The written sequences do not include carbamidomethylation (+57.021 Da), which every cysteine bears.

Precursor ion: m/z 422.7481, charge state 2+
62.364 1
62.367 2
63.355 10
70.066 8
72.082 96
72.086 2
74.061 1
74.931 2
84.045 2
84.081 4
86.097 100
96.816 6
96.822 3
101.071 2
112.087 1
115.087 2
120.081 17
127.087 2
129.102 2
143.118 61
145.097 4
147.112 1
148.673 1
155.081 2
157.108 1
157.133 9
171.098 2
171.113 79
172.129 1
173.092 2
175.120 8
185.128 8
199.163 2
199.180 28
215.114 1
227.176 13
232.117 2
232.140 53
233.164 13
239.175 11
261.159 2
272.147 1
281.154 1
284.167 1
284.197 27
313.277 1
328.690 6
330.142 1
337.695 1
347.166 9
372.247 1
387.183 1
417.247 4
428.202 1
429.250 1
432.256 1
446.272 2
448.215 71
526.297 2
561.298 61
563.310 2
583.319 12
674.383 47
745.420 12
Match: VALITDGR
Assignment confidence: very high
Mods: none; Mass error: +0.3 ppm; Share of listed intensity explained: 83%; Bonds covered: 7 of 7; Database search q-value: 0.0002; Order not shown by the fragments: none
Peak annotations: y1+ at 175.120, y2+ at 232.140, y3+ at 347.166, y4+ at 448.215, y5+ at 561.298, y5++ at 281.154, y6+ at 674.383, y6++ at 337.695, y7+ at 745.420, b2+ at 171.113, b3+ at 284.197, y1-H2O+ at 157.108, y2-NH3+ at 215.114, y3-NH3+ at 330.142, y5-H2O++ at 272.147, y6-H2O++ at 328.690, a2+ at 143.118, int(AL-CO) at 157.133, int(AL) at 185.128, int(LI-CO) at 199.180, int(LI) at 227.176, immonium V at 72.082, immonium T at 74.061, immonium L/I at 86.097, immonium R-NH3 at 112.087

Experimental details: enzyme=trypsin. Peptides were fragmented with HCD and the spectra were recorded on Q Exactive.